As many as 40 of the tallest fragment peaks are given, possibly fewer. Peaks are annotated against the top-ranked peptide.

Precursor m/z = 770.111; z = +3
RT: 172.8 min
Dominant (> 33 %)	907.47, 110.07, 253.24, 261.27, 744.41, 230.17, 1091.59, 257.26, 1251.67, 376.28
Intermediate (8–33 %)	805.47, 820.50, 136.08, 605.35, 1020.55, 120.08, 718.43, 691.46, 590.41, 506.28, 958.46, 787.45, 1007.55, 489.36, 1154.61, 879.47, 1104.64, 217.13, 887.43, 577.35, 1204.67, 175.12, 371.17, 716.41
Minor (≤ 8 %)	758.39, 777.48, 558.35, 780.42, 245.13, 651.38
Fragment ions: 907.47 [b6+] | 744.41 [b5+] | 230.17 [tag ion] | 1091.59 [b8+] | 376.28 [y1+] | 820.50 [y5+] | 136.08 [imm(Y)] | 1020.55 [b7+] | 691.46 [y4+] | 590.41 [y3+] | 489.36 [y2+] | 879.47 [a6+] | 1104.64 [y8+] | 716.41 [a5+] | 558.35 [b3+]
Peptide: [TMT6plex]-LQSGEYIALGQVETTLK[TMT6plex]
How sure: 0.99
Mods: a TMT 6/10/11-plex tag on the N-terminus and a TMT 6/10/11-plex tag on K17; Chemical formula: C98[13C]8H176N22[15N]2O32; Backbone bonds with an ion: 11 of 16; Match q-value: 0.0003; Source protein: long-chain-fatty-acid--CoA ligase (MGAL_10B058556, A0A8B6EWM2); Observed mass: 2307.311 Da; Order not shown by the fragments: L1-S3, G4-E5, G10-V12

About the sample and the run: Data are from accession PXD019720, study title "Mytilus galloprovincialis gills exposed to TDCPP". Material from Mytilus galloprovincialis was analysed. Experimental condition: run type: fraction series; material: gills; mixed conditions: control, solvent control (acetone) and TDCPP 10 µg/L at 7 and 28 days; extract: high pH reversed-phase peptide fraction; fraction: fraction 5. Digest: trypsin. The experiment used LTQ Orbitrap Elite as its mass spectrometer.